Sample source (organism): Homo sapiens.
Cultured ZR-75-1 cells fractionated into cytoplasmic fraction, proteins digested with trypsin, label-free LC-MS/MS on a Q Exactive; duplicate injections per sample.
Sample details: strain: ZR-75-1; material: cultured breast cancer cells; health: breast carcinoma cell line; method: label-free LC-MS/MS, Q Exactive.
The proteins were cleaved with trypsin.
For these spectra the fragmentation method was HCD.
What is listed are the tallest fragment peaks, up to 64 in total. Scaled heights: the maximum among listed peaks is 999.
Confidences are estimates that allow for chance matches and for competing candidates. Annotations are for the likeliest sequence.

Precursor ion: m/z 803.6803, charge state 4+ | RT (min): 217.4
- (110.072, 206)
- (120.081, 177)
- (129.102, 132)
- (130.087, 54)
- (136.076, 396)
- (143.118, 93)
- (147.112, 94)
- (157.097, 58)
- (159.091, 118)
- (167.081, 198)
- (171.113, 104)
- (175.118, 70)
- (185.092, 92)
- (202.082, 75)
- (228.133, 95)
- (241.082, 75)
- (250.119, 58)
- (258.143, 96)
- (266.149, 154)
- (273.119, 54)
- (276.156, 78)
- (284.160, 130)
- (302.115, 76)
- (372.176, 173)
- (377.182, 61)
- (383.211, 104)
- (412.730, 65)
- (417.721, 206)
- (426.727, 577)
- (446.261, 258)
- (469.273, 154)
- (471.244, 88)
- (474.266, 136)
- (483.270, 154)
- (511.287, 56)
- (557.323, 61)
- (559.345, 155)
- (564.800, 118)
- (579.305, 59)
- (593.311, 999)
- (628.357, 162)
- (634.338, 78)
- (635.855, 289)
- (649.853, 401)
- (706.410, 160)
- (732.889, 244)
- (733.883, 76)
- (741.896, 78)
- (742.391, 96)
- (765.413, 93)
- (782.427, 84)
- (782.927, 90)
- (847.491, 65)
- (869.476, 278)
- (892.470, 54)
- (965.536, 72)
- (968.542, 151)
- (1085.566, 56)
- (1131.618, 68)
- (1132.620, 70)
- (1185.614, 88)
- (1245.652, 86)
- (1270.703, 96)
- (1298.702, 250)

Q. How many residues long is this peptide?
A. Number of residues: 29.

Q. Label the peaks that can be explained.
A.
* 110.072 = imm H
* 120.081 = imm F
* 129.102 = y1-H2O
* 130.087 = y1-NH3
* 136.076 = imm Y
* 143.118 = internal-VA-CO
* 147.112 = y1
* 157.097 = internal-PS-CO
* 167.081 = internal-PS-H2O
* 171.113 = internal-VA
* 185.092 = internal-PS
* 202.082 = internal-NS
* 228.133 = internal-IN
* 258.143 = y2-H2O
* 266.149 = internal-PSV-H2O
* 273.119 = internal-NSA
* 276.156 = y2
* 284.160 = internal-PSV
* 377.182 = internal-NYV
* 383.211 = b7++
* 417.721 = b8-H2O++
* 426.727 = b8++
* 446.261 = y4
* 474.266 = b9-H2O++
* 483.270 = b9++
* 511.287 = internal-PSVIN
* 557.323 = b5
* 559.345 = y5
* 564.800 = b10++
* 593.311 = b11++
* 628.357 = b6
* 649.853 = b12++
* 706.410 = y6
* 732.889 = b14-H2O++
* 741.896 = b14++
* 742.391 = b14++ iso1
* 765.413 = b7
* 782.427 = b15-H2O++
* 782.927 = b15-H2O++ iso1
* 869.476 = y7
* 965.536 = b9
* 968.542 = y8
* 1131.618 = y9
* 1132.620 = y9 iso1
* 1185.614 = b11
* 1245.652 = y10
* 1270.703 = a12
* 1298.702 = b12

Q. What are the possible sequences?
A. RGFPVAHSIYGIPSVINSANYVYFLGLEK 99%

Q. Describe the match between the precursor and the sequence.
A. Expected m/z 803.6789; deviation +1.7 ppm.